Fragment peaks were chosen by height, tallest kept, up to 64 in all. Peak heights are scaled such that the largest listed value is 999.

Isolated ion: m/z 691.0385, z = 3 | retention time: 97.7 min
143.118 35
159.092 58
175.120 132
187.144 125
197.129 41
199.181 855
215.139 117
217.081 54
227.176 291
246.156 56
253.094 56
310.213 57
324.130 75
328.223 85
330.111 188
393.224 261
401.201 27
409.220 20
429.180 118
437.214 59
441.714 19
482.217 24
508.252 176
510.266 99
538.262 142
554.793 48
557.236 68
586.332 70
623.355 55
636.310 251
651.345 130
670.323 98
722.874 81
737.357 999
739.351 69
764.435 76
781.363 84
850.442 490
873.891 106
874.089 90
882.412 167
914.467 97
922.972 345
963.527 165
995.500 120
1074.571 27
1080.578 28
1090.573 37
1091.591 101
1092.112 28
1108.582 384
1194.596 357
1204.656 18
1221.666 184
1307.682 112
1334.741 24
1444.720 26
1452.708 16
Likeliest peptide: LITLADHICQIITQDFAR
Posterior probability: 0.99
Runners-up: n/a
Mods: none; Theoretical neutral mass: 2070.0932 Da; Cleavages seen: 14 of 17; Protein match: Nuclear receptor corepressor 1 (Ncor1, Q60974); Protein positions: 2066-2083; Order not shown by the fragments: L4-D6
Annotation: y1 175.120, internal-IT-CO 187.144, internal-IT-H2O 197.129, a2 199.181, internal-IT 215.139, b2 227.176, y2 246.156, internal-DH 253.094, b3-H2O 310.213, internal-ADH 324.130, b3 328.223, y3 393.224, internal-TLAD 401.201, internal-LADH 437.214, internal-HICQ 482.217, y4 508.252, b10++ 554.793, y5 636.310, y12++ 722.874, y6 737.357, b7 764.435, y7 850.442, y16++ 922.972, y8 963.527, b10-H2O 1090.573, y9 1091.591, b10 1108.582, y10 1194.596, b11 1221.666, y11 1307.682, b12 1334.741

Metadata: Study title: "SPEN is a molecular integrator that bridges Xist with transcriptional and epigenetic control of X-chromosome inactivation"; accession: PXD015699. The sample was sourced from Mus musculus. Recorded for this sample: material: nuclear extract; extract: GFP-trap immunoprecipitate. Proteins were proteolysed with trypsin. Tandem mass spectra were obtained on Q Exactive HF-X by means of HCD fragmentation.